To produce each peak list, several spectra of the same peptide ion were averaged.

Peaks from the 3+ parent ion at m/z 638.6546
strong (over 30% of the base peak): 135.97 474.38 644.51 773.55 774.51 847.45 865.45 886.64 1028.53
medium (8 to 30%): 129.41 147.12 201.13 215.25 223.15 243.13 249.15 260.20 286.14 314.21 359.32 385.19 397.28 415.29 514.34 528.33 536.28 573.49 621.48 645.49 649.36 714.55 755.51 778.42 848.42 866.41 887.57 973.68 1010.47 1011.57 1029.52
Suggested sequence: GPHEDLESYLEAVDVLK
Probability: 99%
PTMs: none | Bond coverage: 12 of 16 | Stretches of unproven order: G1-D5
Peak annotations: 147.12 y1 | 260.20 y2 | 359.32 y3 | 474.38 y4 | 573.49 y5 | 644.51 y6 | 773.55 y7 | 886.64 y8 | 536.28 b5 | 649.36 b6 | 778.42 b7 | 865.45 b8 | 1028.53 b9 | 755.51 y7-H2O | 847.45 b8-H2O | 1010.47 b9-H2O | 135.97 imm. Y | 645.49 y6 isotope | 774.51 y7 isotope | 848.42 b8-H2O isotope | 866.41 b8 isotope | 887.57 y8 isotope | 1011.57 b9-H2O isotope | 1029.52 b9 isotope

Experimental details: In terms of species, the sample is from Zea mays. Method used for fragmentation: HCD. Fragment masses are of low resolution, good to about 0.5 m/z.